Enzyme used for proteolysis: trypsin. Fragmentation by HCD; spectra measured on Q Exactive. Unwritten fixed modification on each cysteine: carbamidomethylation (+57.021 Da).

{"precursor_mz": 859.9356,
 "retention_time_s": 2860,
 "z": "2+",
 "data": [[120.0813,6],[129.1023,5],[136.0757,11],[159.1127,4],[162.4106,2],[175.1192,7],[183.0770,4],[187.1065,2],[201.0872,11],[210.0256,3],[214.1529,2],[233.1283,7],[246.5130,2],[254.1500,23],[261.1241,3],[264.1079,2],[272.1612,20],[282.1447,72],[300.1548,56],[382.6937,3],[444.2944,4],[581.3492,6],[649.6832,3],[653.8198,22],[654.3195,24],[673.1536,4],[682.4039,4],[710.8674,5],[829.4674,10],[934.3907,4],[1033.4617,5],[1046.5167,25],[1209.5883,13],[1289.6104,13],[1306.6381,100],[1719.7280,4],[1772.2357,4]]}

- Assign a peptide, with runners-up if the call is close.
  * (+42.01)-ASVLPYGCFTHAVVR - 99%

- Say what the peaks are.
  imm(F) (120.08); imm(Y) (136.08); internal SV-CO (159.11); y1 (175.12); b2-H2O (183.08); internal SV (187.11); b2 (201.09); internal PY-CO (233.13); internal PY (261.12); a3 (272.16); b3-H2O (282.14); b3 (300.15); y4 (444.29); y5 (581.35); y11(2+) (653.82); y11(2+)+i (654.32); y6 (682.40); y7 (829.47); y9 (1046.52); y10 (1209.59); y11-NH3 (1289.61); y11 (1306.64)

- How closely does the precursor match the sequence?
  m/z (calc) = 859.9378; error = -2.5 ppm.

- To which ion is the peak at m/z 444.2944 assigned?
  m/z 444.2944: y4, the last 4 residues (AVVR), charge 1+.